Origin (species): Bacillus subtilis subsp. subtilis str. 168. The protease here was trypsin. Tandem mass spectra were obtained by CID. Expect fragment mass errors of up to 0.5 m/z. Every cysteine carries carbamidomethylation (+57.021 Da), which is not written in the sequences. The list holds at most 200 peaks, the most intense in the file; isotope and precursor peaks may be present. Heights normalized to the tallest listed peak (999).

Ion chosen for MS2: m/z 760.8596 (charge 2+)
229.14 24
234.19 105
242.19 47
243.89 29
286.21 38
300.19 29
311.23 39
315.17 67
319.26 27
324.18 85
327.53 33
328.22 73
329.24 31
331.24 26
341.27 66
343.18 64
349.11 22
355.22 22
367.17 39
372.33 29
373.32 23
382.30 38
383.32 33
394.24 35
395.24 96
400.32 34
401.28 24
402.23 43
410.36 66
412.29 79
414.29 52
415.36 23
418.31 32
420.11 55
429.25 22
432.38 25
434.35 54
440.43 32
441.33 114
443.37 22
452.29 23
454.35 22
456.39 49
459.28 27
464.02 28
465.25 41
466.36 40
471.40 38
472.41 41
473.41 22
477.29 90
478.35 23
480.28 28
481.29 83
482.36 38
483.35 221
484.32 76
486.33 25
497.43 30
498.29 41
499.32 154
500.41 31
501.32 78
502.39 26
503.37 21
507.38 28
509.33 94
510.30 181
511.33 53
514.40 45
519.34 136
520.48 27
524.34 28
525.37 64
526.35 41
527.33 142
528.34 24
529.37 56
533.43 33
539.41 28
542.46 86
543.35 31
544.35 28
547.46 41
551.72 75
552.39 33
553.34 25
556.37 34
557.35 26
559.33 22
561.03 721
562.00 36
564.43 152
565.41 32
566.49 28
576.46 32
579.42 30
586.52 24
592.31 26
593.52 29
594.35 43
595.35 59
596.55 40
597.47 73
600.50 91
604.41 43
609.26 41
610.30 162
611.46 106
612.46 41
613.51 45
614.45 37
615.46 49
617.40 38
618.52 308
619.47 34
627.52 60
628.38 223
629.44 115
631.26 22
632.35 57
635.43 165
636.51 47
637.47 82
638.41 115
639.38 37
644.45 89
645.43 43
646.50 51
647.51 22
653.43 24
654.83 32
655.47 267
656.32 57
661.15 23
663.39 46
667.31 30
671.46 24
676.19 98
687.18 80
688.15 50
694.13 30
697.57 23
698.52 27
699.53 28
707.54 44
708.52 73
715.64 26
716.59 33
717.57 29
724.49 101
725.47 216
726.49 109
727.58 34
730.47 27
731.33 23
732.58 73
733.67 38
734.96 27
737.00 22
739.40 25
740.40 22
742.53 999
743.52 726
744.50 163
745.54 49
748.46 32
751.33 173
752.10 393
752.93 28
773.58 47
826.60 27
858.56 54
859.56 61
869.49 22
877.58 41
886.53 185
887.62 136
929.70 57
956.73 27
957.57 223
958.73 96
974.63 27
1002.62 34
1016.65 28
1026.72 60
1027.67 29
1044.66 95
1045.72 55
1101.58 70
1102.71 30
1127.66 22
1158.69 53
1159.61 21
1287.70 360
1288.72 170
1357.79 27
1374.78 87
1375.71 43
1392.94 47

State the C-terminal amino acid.
Lysine, symbol K.

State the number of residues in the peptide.
Residues: 15.

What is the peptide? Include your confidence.
GLDDSREIASGGESK, 99%

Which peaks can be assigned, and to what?
m/z 234.19: y2
m/z 477.29: y5
m/z 564.43: y6
m/z 635.43: y7
m/z 748.46: y8
m/z 877.58: y9
m/z 561.03: y11^2
m/z 618.52: y12^2
m/z 676.19: y13^2
m/z 286.21: b3
m/z 644.45: b6
m/z 886.53: b8
m/z 957.57: b9
m/z 1044.66: b10
m/z 1101.58: b11
m/z 1158.69: b12
m/z 1287.70: b13
m/z 1374.78: b14
m/z 617.40: y7-H2O
m/z 730.47: y8-H2O
m/z 859.56: y9-H2O
m/z 869.49: b8-NH3
m/z 752.10: parent-H2O^2
m/z 478.35: y5+i
m/z 565.41: y6+i
m/z 636.51: y7+i
m/z 645.43: b6+i
m/z 958.73: b9+i
m/z 1045.72: b10+i
m/z 1159.61: b12+i
m/z 1288.72: b13+i
m/z 1375.71: b14+i

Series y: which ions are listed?
y2, y5, y6, y7, y8, y9, y11, y12 and y13.